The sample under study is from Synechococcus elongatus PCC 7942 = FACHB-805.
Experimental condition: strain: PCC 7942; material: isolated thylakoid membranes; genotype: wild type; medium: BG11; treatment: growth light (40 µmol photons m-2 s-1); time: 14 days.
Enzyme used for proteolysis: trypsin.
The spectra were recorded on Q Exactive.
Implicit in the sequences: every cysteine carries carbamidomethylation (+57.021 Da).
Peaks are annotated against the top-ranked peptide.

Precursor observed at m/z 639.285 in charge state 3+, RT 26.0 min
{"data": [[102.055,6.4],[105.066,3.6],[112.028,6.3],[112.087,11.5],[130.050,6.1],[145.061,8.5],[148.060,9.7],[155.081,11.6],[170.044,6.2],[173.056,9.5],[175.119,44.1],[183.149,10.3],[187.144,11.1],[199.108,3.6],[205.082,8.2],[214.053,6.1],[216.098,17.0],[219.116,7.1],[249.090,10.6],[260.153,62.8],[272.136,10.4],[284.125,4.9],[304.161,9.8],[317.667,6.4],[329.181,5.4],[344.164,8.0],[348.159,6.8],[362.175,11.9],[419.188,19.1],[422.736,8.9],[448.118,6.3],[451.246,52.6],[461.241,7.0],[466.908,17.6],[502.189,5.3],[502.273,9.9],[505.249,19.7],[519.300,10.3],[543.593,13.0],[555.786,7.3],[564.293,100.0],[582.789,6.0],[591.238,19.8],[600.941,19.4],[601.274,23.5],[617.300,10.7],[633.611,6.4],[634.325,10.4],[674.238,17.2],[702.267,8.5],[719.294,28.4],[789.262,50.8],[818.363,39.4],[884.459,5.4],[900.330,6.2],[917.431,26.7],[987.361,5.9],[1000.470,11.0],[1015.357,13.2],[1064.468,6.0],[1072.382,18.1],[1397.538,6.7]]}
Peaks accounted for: imm. E 102.055; imm. R-NH3 112.087; a2 145.061; internal-GP 155.081; b2 173.056; y1 175.119; y4++ 260.153; internal-DR 272.136; internal-PEG 284.125; y5++ 317.667; y7++ 422.736; y8++ 451.246; internal-DDDR 502.189; y4-NH3 502.273; y4 519.300; y14+++ 543.593; y10-NH3++ 555.786; y10++ 564.293; y16+++ 600.941; y16+++ M+1 601.274; y5-NH3 617.300; prec-NH3+++ 633.611; y5 634.325; b6 674.238; b7 789.262; y8-NH3 884.459; a9 987.361; b9 1015.357; b10 1072.382; b13 1397.538
Proposed sequence: DGDDDRDPEGPIDSTRR
P(correct): 0.99
Modified residues: none | Calculated mass: 1914.8304 Da | Share of listed intensity explained: 61% | Bond coverage: 10 of 16 | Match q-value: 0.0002 | Protein: Gas vesicle protein (Synpcc7942_1253, Q31NT6) | Position in protein: 44-60 | Taxon: Synechococcus elongatus | Observed mass: 1914.833 Da | Order not fixed by the main ion series: D4-R6, P8-E9, P11-I12, S14-R16